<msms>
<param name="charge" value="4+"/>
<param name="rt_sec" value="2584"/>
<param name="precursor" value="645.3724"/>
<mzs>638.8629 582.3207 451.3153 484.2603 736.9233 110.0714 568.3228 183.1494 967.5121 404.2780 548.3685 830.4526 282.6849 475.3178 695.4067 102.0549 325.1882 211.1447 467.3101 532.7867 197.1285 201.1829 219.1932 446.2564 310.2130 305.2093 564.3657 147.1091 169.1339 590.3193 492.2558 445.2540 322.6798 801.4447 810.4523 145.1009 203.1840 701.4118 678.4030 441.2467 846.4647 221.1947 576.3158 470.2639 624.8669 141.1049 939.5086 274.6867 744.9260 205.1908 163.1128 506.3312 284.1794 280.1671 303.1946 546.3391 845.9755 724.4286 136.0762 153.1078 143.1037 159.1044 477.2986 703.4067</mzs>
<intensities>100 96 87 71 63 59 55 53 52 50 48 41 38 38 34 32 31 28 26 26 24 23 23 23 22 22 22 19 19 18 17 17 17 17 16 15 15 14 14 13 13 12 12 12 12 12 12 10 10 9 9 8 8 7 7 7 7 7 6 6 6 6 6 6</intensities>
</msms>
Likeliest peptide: [+304.2054]-VAPEEHPVLLTEAPLNP[+15.9949]K[+304.2054]
How sure: fair
Next best: none in contention
Fragment ions: imm(E) (102.0549), imm(H) (110.0714), internal PV-28 (169.1339), internal PL-28 (183.1494), internal PV (197.1285), internal PL (211.1447), y2^2+ (282.6849), intact tag (305.2093), internal PVL (310.2130), internal PLN (325.1882), b1 (404.2780), y1 (451.3153), b2 (475.3178), b6^2+ (484.2603), b7^2+ (532.7867), y2 (564.3657), b8^2+ (582.3207), b9^2+ (638.8629), y3 (678.4030), b10^2+ (695.4067), b4 (701.4118), b11-18^2+ (736.9233), b12-18^2+ (801.4447), b12^2+ (810.4523), b5 (830.4526), b13^2+ (845.9755), b6 (967.5121)

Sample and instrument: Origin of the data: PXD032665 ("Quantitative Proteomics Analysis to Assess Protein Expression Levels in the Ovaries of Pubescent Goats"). In terms of species, the sample is from Capra hircus. Sample details: strain: Anhui white goat; material: ovary; itraq mix: prepubertal and pubertal ovaries. Peptides were produced with trypsin as the protease. The mass spectrometer used for acquisition was Q Exactive HF.